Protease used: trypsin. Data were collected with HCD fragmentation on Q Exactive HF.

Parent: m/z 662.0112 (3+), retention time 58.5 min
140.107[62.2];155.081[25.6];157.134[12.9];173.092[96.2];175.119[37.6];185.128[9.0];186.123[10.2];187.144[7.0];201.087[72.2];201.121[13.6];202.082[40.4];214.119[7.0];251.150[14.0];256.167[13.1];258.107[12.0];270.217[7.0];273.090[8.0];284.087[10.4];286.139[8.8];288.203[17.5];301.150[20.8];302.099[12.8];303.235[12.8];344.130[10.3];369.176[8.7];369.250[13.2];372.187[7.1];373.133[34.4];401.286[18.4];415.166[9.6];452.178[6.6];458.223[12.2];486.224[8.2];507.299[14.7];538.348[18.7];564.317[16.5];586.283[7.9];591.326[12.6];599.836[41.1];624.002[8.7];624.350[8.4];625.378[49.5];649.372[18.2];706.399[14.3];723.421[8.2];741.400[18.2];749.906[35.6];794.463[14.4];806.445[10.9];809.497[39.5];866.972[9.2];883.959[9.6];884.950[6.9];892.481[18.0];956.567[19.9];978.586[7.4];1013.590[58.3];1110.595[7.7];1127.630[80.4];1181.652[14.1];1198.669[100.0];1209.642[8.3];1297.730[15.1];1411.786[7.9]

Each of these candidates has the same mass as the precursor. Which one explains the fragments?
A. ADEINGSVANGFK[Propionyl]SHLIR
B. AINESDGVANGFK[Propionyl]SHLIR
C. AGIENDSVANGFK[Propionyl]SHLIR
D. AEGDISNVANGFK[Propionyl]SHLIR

Choose D, AEGDISNVANGFK[Propionyl]SHLIR.

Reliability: strong, 90%
Fragment assignments: y1 = 175.12 | y2 = 288.20 | y3 = 401.29 | y4 = 538.35 | y5 = 625.38 | y6 = 809.50 | y7 = 956.57 | y8 = 1013.59 | y8(2+) = 507.30 | y9 = 1127.63 | y9(2+) = 564.32 | y10 = 1198.67 | y10(2+) = 599.84 | y11 = 1297.73 | y11(2+) = 649.37 | y12 = 1411.79 | y12(2+) = 706.40 | y13(2+) = 749.91 | y14(2+) = 806.45 | y16(2+) = 892.48 | b2 = 201.09 | b3 = 258.11 | b4 = 373.13 | b5 = 486.22 | y9-NH3 = 1110.60 | y10-NH3 = 1181.65 | y10-NH3(2+) = 591.33 | y13-NH3(2+) = 741.40 | y16-NH3(2+) = 883.96 | a2 = 173.09 | a5 = 458.22 | internal NV-CO = 186.12 | internal SN = 202.08 | internal NV = 214.12 | internal HL = 251.15 | internal EGD-H2O = 284.09 | internal GDI = 286.14 | internal SNV = 301.15 | internal EGD = 302.10 | internal SNVA = 372.19